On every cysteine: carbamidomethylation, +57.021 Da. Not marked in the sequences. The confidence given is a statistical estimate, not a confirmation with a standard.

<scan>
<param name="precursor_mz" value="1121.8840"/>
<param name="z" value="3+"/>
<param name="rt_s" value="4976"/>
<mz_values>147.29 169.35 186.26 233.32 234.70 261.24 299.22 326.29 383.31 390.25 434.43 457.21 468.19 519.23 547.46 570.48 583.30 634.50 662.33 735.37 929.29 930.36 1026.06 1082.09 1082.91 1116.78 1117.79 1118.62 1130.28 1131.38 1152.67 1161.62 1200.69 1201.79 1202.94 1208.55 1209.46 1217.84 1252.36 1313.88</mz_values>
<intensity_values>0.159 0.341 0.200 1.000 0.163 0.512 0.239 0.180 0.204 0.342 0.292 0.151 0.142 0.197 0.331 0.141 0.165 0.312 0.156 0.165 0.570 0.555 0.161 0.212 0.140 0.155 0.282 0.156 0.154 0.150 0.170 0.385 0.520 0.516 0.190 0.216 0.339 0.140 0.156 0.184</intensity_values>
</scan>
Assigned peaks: 147.29 [y1]; 233.32 [a2]; 261.24 [b2]; 390.25 [b3]; 434.43 [y4]; 519.23 [b4]; 547.46 [y5]; 634.50 [b5]; 662.33 [y6]; 735.37 [b6]; 929.29 [y9]; 1082.09 [b19++]; 1117.79 [b20++]; 1200.69 [y12]; 1217.84 [b22++]; 1313.88 [y13]
Candidate peptides:
- M[Oxidation]IEEDTEEEEDKASVLGQLASLPGLDLSSLK selected as M+1: 0.60
- M[Oxidation]IEEDTEEEEDKASVLGQ[Deamidated]LASLPGLDLSSLK: 0.25
The extra dalton could be deamidation or an isotope peak.
Measured neutral mass: 3362.630 Da (M+1 peak)

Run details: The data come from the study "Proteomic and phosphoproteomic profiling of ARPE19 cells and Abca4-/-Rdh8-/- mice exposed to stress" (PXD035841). The study's record names Homo sapiens and Mus musculus. Conditions of this sample: genotype: Abca4-/-Rdh8-/- double knockout; material: retina. The sample was digested using trypsin. Run on Orbitrap Fusion Lumos, fragmented with HCD. The fragment scans are low resolution (about ±0.5 m/z).